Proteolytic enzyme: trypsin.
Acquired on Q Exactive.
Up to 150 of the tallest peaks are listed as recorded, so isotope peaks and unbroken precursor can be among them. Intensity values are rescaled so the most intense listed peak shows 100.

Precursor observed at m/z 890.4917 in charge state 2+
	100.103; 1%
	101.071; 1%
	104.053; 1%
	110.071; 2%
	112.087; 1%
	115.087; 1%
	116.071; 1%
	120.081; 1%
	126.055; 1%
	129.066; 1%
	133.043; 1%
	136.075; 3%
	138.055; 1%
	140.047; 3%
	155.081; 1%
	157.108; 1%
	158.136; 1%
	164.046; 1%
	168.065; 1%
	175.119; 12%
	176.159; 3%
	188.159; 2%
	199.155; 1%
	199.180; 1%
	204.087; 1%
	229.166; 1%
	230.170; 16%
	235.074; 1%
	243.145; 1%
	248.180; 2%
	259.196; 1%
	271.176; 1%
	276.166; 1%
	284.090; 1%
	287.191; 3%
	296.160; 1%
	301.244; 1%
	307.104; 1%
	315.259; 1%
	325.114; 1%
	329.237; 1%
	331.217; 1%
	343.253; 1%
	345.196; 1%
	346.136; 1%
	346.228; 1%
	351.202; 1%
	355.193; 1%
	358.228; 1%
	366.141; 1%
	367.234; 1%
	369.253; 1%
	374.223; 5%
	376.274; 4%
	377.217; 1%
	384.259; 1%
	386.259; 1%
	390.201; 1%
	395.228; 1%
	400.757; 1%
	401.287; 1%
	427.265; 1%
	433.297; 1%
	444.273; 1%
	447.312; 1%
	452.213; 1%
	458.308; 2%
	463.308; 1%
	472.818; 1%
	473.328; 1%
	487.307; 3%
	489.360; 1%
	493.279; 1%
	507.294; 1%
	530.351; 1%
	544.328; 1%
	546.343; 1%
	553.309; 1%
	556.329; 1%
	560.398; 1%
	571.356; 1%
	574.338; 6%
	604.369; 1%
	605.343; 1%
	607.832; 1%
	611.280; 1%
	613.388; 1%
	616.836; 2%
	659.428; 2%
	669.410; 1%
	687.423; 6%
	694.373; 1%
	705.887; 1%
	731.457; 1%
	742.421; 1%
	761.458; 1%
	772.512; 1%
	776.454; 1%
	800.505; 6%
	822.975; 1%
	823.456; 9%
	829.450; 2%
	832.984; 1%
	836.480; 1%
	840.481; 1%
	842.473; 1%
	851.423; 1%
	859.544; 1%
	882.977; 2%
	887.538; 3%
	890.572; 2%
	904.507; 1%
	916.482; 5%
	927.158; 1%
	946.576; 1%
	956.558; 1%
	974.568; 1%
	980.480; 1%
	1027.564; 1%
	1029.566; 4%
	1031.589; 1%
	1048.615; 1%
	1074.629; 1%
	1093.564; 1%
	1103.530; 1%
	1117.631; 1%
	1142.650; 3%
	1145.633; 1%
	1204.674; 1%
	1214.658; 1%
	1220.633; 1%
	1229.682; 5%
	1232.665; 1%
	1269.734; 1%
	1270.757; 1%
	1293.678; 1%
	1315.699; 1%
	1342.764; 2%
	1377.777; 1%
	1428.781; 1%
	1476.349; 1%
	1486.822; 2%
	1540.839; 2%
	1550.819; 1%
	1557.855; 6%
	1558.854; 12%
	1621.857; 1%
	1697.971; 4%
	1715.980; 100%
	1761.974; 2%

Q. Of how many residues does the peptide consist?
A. 15 amino acid residues.

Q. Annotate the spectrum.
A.
mz,ion
175.119,y1 +R
401.287,y3 +LI
980.480,y9
1093.564,y10 +L
1293.678,y12 +SL
287.191,b1 +[TMT6plex]-G
374.223,b2 +S
487.307,b3 +I
574.338,b4 +S
687.423,b5 +L
800.505,b6 +L
887.538,b7 +S
974.568,b8 +S
1031.589,b9 +G
1145.633,b10 +N
1232.665,b11 +S
157.108,y1-H2O
271.176,y2-NH3
384.259,y3-NH3
571.356,y5-CH4SO
742.421,y7-CH4SO
829.450,y8-CH4SO
916.482,y9-CH4SO
1029.566,y10-CH4SO
1142.650,y11-CH4SO
1229.682,y12-CH4SO
1342.764,y13-CH4SO
556.329,b4-H2O
669.410,b5-H2O
956.558,b8-H2O
1214.658,b11-H2O
1315.699,b12-CH4SO
1428.781,b13-CH4SO
259.196,a1
346.228,a2
546.343,a4
659.428,a5
772.512,a6
859.544,a7
946.576,a8
1204.674,a11
104.053,immonium M
112.087,immonium R-NH3
230.170,intact tag

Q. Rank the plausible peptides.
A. [TMT6plex]-GSISLLSSGNSM[Oxidation]LIR
Reliability: very likely, 90%
Alternative assignments: none found

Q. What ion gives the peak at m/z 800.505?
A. The identity of the m/z 800.505 peak is b6: the first 6 residues (GSISLL), charge 1+.